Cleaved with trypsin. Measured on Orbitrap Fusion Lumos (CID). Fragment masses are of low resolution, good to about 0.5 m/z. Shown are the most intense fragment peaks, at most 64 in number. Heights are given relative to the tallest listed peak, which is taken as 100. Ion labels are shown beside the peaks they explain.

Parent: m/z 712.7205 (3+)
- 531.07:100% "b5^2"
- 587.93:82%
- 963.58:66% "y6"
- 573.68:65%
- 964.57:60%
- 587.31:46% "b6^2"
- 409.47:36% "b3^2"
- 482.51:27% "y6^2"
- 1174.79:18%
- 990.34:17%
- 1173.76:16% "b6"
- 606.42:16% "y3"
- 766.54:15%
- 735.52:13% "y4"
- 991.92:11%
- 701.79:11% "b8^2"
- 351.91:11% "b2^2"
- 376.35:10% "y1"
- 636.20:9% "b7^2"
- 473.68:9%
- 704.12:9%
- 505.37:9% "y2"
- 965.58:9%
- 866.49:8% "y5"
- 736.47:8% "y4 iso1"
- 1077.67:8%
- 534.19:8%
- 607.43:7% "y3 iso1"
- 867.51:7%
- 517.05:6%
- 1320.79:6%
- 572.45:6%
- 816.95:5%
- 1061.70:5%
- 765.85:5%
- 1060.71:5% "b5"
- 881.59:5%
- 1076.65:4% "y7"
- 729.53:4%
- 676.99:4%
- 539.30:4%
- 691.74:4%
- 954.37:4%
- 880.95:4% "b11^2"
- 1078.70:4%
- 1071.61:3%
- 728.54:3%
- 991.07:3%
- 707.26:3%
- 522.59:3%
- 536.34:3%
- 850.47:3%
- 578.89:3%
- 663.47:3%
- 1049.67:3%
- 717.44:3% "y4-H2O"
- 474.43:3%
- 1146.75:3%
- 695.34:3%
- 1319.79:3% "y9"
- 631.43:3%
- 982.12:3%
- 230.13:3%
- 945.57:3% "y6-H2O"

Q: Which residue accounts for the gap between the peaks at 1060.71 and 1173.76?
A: The distance between the peaks is 113.05, which fits the residue mass of leucine or isoleucine (L/I), 113.08.

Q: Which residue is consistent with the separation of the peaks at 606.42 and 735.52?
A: Here the gap is 129.10, a match for glutamate (E) with its residue mass of 129.04.

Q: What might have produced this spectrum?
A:
1) (+229.16)-K(+229.16)DDENIPMETEK(+229.16) (prob. 0.99)